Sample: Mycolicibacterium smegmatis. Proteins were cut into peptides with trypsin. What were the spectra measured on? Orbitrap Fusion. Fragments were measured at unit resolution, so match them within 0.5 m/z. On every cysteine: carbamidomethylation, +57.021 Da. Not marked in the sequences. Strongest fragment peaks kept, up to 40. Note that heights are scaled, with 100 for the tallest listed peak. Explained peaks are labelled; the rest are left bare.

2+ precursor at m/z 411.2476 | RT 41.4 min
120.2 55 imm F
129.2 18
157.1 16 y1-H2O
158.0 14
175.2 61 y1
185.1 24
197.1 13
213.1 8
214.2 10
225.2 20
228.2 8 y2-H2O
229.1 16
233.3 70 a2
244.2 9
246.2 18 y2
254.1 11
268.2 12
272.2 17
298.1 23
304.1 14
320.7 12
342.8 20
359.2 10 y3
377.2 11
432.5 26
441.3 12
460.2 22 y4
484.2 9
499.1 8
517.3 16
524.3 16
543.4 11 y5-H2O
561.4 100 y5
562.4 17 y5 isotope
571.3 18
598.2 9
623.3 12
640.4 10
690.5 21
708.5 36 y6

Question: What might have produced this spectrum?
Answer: LFTTLAR
Estimated confidence: confident

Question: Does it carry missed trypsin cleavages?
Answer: No missed sites.

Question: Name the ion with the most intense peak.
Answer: m/z 561.4: y5, the last 5 residues (TTLAR), charge 1+.